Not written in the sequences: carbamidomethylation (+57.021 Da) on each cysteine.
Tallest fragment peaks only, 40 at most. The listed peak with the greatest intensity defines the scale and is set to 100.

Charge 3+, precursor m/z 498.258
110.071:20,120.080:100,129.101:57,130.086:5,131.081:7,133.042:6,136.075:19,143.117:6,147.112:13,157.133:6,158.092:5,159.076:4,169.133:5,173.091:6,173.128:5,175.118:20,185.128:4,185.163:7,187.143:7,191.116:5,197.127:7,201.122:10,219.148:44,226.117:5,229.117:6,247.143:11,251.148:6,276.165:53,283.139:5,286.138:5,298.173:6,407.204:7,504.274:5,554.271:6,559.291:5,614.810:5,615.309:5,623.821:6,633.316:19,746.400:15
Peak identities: Imm-F 120.080 | y1-NH3 158.092 | y1 175.118 | internal VE-CO 201.122 | a2 219.148 | internal VE 229.117 | b2 247.143 | y2 276.165 | y4 504.274 | y10(2+) 559.291 | y11-H2O(2+) 614.810 | y5-H2O 615.309 | y5 633.316 | y6 746.400
Top candidate: FVEAGDKIEIDTR - high
Mods: none | Calculated monoisotopic mass: 1491.7569 Da | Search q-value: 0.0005 | Specificity: one end was not made by the enzyme

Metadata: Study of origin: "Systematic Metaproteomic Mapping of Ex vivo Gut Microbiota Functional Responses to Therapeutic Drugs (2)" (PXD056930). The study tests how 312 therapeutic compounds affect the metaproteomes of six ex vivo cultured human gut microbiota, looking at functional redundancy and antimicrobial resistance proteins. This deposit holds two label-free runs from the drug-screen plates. Experimental condition: organism: human gut metagenome; material: feces (ex vivo cultured gut microbiota). Proteolytic enzyme: trypsin. Instrument: Orbitrap Exploris 480, HCD.